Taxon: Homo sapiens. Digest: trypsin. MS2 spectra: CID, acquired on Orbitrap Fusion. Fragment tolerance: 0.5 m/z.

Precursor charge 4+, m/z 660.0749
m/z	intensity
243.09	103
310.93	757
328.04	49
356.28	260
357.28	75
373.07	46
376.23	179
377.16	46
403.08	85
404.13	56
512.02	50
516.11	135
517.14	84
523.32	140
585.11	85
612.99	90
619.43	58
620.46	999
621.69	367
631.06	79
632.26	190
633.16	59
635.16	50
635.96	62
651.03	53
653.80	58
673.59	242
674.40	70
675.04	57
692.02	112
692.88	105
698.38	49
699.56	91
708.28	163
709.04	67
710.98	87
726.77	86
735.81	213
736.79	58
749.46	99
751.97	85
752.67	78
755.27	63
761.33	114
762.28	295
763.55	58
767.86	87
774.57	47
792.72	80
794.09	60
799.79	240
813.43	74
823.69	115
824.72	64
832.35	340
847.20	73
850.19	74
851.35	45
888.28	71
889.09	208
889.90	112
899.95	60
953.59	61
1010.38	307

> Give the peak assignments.
376.23 is y1; 523.32 is y2; 620.46 is y3; 310.93 is y3^2; 749.46 is y4; 692.02 is y9^2; 735.81 is y10^2; 243.09 is b2; 356.28 is b3; 516.11 is b4; 751.97 is b13^2; 699.56 is b12-H2O^2; 585.11 is b10^2 or a5; 708.28 is b12^2 or b6-H2O; 357.28 is b3 13C; 377.16 is y1 13C

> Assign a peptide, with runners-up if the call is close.
(+42.01)-AELC(+57.02)PLAEELSC(+57.02)SIC(+57.02)LEPFK(+229.16)
ID confidence: firm
Runners-up: none

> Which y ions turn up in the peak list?
y1, y2, y3, y4, y9 and y10.

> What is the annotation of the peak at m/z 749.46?
Peak at m/z 749.46, assigned y4: the last 4 residues (EPFK), charge 1+.

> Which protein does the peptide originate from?
E3 ubiquitin/ISG15 ligase TRIM25 (TRIM25, Q14258), residues 2 to 21.

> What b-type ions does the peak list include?
b2, b3, b4 and b13.